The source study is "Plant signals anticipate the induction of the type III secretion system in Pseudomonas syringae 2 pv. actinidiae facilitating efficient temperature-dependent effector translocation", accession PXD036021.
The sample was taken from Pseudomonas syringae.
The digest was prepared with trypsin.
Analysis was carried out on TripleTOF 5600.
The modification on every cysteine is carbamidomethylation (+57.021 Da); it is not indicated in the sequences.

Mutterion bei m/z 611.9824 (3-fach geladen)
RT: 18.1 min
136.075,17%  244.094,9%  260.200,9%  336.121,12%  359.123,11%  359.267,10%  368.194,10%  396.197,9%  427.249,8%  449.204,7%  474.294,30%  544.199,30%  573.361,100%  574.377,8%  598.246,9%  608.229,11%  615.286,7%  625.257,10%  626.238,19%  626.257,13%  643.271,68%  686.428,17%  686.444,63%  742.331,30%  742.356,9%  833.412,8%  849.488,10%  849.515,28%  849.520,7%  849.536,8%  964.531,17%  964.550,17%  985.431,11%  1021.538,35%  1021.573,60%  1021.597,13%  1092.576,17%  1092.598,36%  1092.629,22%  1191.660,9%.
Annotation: 260.200 (y2 +LK); 359.267 (y3 +V); 474.294 (y4 +D); 573.361 (y5 +V); 686.444 (y6 +I); 849.515 (y7 +Y); 964.531 (y8 +D); 1021.573 (y9 +G); 1092.598 (y10 +A); 1191.660 (y11 +V); 359.123 (b3 +DDQ); 544.199 (b5 +QG); 643.271 (b6 +V); 742.331 (b7 +V); 985.431 (b10 +AGD); 625.257 (b6-H2O); 626.238 (b6-NH3); 244.094 (internal DQ); 336.121 (internal GDY); 449.204 (internal GDYI); 136.075 (imm Y)
First choice: DDQQGVVAGDYIVDVLK (99%)
Mods: none | Error: +5.3 ppm | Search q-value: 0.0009 | Order not shown by the fragments: D1-Q3, Q4-G5, L16-K17